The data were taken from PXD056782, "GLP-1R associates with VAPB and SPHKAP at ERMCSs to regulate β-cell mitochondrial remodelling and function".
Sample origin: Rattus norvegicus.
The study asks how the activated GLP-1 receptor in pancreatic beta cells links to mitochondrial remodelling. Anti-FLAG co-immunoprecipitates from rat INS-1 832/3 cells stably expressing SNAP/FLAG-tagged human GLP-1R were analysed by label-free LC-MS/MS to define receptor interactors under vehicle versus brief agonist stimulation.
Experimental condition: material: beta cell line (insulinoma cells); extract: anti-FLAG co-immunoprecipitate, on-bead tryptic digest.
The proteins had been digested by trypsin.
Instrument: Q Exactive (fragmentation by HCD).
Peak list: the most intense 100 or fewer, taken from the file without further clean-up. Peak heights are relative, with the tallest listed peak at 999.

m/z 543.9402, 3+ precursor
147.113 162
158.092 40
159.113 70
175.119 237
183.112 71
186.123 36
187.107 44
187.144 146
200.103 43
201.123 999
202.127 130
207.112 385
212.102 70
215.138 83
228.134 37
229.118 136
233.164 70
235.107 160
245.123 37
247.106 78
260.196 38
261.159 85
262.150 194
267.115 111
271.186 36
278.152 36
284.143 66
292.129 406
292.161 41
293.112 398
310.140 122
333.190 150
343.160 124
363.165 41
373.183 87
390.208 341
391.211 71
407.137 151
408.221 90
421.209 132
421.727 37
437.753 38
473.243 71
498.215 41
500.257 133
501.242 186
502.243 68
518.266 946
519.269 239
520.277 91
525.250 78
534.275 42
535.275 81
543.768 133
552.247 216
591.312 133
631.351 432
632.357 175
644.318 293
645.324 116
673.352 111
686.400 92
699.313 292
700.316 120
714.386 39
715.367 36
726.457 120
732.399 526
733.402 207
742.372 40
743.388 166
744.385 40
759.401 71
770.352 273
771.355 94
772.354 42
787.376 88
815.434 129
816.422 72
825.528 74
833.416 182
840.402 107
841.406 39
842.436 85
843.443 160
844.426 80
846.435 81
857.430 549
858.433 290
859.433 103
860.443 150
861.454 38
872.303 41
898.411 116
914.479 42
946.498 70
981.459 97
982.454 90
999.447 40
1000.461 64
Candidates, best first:
- KYEMFAQTLQQSR, probability 99%
Molecular formula: C71H112N20O22S
Monoisotopic mass: 1628.7981 Da
Intensity explained: 39%
Cleavages seen: 11 of 12
From protein: Transitional endoplasmic reticulum ATPase (Vcp, P46462)
Protein positions: 754-766
Organism: Rattus norvegicus
Ions assigned:
* 158.092 = y1-NH3
* 175.119 = y1
* 245.123 = y2-NH3
* 262.150 = y2
* 292.161 = b2
* 373.183 = y3-NH3
* 390.208 = y3
* 391.211 = y3 13C
* 421.209 = b3
* 421.727 = y7-H2O^2
* 500.257 = y4-H2O
* 501.242 = y4-NH3
* 502.243 = y4-NH3 13C
* 518.266 = y4
* 519.269 = y4 13C
* 520.277 = y4 13C2
* 552.247 = b4
* 631.351 = y5
* 632.357 = y5 13C
* 699.313 = b5
* 700.316 = b5 13C
* 714.386 = y6-H2O
* 715.367 = y6-NH3
* 732.399 = y6
* 733.402 = y6 13C
* 770.352 = b6
* 771.355 = b6 13C
* 772.354 = b6 13C2
* 842.436 = y7-H2O
* 898.411 = b7
* 999.447 = b8